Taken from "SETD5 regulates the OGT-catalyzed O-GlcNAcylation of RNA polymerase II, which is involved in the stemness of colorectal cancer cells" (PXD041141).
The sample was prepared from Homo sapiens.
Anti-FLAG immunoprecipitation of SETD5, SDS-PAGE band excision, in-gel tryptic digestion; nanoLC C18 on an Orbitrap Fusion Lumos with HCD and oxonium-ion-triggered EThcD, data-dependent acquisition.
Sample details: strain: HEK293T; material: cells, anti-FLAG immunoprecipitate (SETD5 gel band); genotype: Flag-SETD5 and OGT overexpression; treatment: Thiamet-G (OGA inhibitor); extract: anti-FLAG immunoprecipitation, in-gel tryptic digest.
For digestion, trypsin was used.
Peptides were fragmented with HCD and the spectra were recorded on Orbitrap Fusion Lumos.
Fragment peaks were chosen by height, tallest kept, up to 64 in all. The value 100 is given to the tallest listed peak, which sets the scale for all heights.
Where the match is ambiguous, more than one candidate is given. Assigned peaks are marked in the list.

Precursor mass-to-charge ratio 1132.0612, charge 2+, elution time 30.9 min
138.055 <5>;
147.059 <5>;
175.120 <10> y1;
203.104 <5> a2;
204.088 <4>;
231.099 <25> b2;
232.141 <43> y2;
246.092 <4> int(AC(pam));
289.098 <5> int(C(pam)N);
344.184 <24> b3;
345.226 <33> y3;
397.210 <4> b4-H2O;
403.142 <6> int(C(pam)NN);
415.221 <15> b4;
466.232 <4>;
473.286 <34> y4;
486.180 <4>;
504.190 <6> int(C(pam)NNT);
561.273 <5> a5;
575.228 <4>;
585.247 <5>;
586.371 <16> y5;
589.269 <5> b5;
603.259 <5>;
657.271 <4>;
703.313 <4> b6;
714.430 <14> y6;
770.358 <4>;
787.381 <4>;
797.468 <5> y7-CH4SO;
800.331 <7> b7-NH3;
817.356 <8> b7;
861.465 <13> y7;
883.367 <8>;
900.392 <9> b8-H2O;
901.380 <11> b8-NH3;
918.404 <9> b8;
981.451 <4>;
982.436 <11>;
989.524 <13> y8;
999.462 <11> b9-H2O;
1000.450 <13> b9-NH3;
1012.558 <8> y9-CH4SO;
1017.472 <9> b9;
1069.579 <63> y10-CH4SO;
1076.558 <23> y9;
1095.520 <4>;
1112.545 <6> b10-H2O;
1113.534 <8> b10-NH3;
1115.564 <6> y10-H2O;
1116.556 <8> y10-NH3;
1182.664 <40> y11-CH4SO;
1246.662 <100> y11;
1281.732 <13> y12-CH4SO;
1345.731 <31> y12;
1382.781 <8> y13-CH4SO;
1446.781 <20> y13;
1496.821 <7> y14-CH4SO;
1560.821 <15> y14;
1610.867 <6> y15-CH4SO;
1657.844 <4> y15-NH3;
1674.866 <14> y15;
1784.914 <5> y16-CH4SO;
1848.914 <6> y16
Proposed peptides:
* TELAC(pam)NNTVIGSQM(ox)QLQLGR (very likely, 90%)
Modifications: propionamide on C5 and oxidation on M14
Formula: C92H159N29O33S2
Share of listed intensity explained: 91%
Protein match: Histone-lysine N-methyltransferase SETD5 (SETD5, Q9C0A6)
Precursor neutral mass: 2262.108 Da